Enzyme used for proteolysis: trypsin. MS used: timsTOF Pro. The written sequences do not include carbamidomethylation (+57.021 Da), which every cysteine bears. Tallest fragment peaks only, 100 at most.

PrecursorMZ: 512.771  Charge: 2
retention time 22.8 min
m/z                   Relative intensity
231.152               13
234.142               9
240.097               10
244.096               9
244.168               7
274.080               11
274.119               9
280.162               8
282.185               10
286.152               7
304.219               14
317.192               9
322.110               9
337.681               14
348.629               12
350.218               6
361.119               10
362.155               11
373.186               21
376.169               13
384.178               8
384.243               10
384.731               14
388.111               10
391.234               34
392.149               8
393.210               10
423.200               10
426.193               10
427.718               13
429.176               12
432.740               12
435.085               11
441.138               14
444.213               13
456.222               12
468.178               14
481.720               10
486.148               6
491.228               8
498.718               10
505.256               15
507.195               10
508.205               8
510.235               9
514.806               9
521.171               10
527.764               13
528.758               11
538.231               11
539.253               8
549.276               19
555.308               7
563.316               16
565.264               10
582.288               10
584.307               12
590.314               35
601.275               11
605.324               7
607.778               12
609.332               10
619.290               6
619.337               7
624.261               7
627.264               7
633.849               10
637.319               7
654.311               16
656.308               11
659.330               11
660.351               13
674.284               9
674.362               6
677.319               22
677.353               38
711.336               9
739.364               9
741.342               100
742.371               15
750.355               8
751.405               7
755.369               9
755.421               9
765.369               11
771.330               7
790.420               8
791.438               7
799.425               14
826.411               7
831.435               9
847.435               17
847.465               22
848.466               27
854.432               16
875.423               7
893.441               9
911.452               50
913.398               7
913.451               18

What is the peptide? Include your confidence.
LGLSSM[Oxidation]SVSK
Posterior probability: 99%
Alternative assignments: none close

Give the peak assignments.
234.142 is y2 | 427.718 is y8²⁺ | 456.222 is y9²⁺ | 549.276 is y5-H2O | 590.314 is y6-CH4SO | 654.311 is y6 | 741.342 is y7 | 854.432 is y8 | 893.441 is y9-H2O | 911.452 is y9

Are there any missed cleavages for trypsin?
No missed sites.

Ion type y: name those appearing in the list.
y2, y6, y7, y8 and y9.

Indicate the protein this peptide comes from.
PurR-family transcriptional regulator (CCNA_00609, A0A0H3C549), residues 18 to 27.

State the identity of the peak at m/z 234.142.
Identity of m/z 234.142: y2 - the last 2 residues (SK), charge 1+.